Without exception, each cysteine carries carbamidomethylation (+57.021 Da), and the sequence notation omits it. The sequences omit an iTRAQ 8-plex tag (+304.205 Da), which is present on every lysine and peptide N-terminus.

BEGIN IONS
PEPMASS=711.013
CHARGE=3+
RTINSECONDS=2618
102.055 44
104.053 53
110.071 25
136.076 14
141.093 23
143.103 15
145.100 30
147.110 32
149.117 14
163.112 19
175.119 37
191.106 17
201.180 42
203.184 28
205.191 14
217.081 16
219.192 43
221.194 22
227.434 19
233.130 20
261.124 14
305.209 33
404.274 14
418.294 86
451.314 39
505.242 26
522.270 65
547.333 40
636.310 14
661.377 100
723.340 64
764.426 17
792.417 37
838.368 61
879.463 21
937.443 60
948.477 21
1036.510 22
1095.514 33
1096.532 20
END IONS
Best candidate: IENMSSEVVDSNPYSR
Estimated probability: 99%
Could also be: nothing close
Modified residues: only the fixed ones
Elemental formula: C82[13C]7H143N24[15N]O33S
Taxon: Capra hircus
Observed mass: 2130.017 Da
Order not fixed by the main ion series: S6-E7, P13-S15
Annotation:
- Imm-E, 102.055
- Imm-M, 104.053
- Imm-Y, 136.076
- y1, 175.119
- internal SE, 217.081
- internal PY-CO, 233.130
- internal PY, 261.124
- b1, 418.294
- y4-NH3, 505.242
- y4, 522.270
- b2, 547.333
- y5, 636.310
- b3, 661.377
- y6, 723.340
- a4, 764.426
- b4, 792.417
- y7, 838.368
- b5, 879.463
- y8, 937.443
- b6-H2O, 948.477
- y9, 1036.510
- b7, 1095.514

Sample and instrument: Species of origin: Capra hircus. Recorded for this sample: strain: Anhui white goat; material: ovary; itraq mix: prepubertal and pubertal ovaries. Digestion: trypsin. What were the spectra measured on? Q Exactive HF.